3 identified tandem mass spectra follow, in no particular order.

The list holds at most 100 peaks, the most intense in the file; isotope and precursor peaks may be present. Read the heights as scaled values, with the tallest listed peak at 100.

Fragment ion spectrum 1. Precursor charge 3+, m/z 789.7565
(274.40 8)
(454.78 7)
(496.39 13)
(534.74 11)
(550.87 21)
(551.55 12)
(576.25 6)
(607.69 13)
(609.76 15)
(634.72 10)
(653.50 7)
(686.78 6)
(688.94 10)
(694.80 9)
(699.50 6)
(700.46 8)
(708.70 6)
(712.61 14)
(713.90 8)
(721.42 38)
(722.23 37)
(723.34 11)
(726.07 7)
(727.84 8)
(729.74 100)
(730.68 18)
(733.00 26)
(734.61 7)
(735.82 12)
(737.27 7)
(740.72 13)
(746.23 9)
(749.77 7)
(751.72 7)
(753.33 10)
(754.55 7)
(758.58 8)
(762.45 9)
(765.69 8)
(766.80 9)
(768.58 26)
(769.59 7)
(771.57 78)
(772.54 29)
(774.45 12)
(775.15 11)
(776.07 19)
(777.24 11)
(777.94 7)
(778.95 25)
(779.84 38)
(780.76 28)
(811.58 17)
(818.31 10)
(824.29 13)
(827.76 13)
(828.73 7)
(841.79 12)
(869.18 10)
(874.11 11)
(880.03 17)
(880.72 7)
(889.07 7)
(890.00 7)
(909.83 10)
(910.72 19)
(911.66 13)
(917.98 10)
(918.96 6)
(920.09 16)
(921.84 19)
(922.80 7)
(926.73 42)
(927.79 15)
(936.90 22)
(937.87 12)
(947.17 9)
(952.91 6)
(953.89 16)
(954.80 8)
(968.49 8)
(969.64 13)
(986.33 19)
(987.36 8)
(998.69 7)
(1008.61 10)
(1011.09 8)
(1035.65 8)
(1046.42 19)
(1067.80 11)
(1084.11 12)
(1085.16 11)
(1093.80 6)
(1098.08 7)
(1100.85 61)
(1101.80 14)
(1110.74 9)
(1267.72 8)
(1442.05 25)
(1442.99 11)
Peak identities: [(1100.85, "y(10)"), (607.69, "y(11)++ +L"), (729.74, "y(13)++ +PM[+15.9949]"), (778.95, "y(14)++ +V"), (880.03, "y(16)++ +MA"), (936.90, "y(17)++ +L"), (986.33, "y(18)++ +V"), (1035.65, "y(19)++ +V"), (1084.11, "y(20)++ +P"), (496.39, "b(5)"), (811.58, "b(8) +LMA"), (910.72, "b(9) +V"), (1267.72, "b(12) +PM[+15.9949]L"), (634.72, "b(12)++"), (953.89, "b(18)++"), (1067.80, "b(20)++ +LD"), (758.58, "y(7)-NH3"), (740.72, "b(14)++ or b(7)"), (911.66, "b(9) isotope"), (1101.80, "y(10) isotope")]
Best hit: [+42.0106]-ASPVVLMAVPM[+15.9949]LPDLELALDSK
Confidence: 0.90
Alternatives: [+42.0106]-ASPVVLM[+15.9949]AVPMLPDLELALDSK (0.05)
Cleavages seen: 11 of 21

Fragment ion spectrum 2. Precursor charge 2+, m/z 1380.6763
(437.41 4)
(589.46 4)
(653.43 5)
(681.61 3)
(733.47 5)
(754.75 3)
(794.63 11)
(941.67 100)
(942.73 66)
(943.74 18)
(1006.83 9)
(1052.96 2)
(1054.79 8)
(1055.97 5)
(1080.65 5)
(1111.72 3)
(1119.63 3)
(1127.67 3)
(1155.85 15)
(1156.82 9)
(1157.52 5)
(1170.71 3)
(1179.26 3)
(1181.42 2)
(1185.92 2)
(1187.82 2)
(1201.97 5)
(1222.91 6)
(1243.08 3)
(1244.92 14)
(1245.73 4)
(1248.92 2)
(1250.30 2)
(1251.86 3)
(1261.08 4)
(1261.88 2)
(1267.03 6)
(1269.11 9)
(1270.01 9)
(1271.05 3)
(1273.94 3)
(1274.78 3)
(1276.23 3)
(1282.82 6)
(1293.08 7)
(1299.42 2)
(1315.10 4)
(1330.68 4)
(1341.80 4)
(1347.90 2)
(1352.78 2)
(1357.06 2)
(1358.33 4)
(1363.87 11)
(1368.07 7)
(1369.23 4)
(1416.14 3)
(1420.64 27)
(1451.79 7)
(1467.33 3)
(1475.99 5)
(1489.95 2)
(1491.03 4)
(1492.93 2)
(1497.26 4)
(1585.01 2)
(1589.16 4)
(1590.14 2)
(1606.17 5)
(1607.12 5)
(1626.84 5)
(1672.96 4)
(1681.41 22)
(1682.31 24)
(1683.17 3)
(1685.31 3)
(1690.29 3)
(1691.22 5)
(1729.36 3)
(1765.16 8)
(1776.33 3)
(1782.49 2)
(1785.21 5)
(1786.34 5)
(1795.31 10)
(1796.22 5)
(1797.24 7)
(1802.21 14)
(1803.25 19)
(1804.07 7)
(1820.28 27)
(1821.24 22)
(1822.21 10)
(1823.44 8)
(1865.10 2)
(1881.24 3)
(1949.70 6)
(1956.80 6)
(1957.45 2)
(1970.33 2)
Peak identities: [(437.41, "y(3) +YVR"), (681.61, "y(5) +ED"), (794.63, "y(6) +I"), (941.67, "y(7) +F"), (1054.79, "y(8) +I"), (1155.85, "y(9) +T"), (1368.07, "y(11) +VI"), (1795.31, "y(15)"), (1080.65, "b(9)"), (1492.93, "b(13)"), (1820.28, "b(16) +ITI"), (1251.86, "y(10)-NH3"), (733.47, "b(6)-H2O"), (1802.21, "b(16)-H2O"), (942.73, "y(7) isotope"), (1055.97, "y(8) isotope"), (1156.82, "y(9) isotope"), (1369.23, "y(11) isotope"), (1796.22, "y(15) isotope"), (1821.24, "b(16) isotope")]
Best hit: EIETFMSQNPSEVITIFIEDYVR
Confidence: 0.99
Cleavages seen: 10 of 22

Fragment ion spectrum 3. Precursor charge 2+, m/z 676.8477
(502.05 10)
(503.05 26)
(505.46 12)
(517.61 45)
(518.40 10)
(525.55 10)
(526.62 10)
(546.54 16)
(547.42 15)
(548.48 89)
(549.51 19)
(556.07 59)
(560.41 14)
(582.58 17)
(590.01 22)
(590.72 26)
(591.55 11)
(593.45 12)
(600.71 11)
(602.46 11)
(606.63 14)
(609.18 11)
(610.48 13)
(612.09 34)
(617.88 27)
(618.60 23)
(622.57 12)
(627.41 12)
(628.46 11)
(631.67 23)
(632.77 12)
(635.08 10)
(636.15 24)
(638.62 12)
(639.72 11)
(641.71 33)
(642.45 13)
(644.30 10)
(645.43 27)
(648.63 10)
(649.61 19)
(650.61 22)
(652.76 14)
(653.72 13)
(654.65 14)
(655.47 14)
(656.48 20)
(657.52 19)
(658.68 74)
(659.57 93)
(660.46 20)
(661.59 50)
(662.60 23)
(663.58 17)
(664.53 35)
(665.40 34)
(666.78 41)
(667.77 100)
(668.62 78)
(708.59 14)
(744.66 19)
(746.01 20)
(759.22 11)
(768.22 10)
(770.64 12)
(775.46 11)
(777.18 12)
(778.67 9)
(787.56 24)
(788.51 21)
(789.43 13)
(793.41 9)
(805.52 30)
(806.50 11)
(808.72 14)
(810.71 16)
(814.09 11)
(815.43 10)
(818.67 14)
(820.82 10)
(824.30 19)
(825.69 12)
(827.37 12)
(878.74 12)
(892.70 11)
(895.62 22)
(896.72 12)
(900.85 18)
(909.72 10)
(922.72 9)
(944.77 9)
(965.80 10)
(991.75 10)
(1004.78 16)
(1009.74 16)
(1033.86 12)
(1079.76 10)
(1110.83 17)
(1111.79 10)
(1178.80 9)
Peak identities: [(548.48, "y(4)"), (661.59, "y(5) +L"), (895.62, "y(7) +SM[+15.9949]"), (1009.74, "y(8) +N"), (1110.83, "y(9) +T"), (556.07, "y(9)++"), (805.52, "b(7)"), (1178.80, "b(10) +PLY"), (667.77, "prec-H2O++"), (549.51, "y(4) isotope"), (662.60, "y(5) isotope"), (806.50, "b(7) isotope"), (896.72, "y(7) isotope"), (1111.79, "y(9) isotope")]
Best hit: EITNSM[+15.9949]LPLYR
Confidence: 0.99
Cleavages seen: 6 of 10

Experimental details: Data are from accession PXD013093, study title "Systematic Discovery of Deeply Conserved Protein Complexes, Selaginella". The sample is from Selaginella moellendorffii. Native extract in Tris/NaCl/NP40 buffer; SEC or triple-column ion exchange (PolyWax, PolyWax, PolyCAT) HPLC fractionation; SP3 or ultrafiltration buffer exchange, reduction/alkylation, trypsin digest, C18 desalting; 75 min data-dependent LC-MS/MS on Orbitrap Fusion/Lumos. Protease for the digest: trypsin. Instrument: Orbitrap Fusion Lumos. Expect fragment mass errors of up to 0.5 m/z.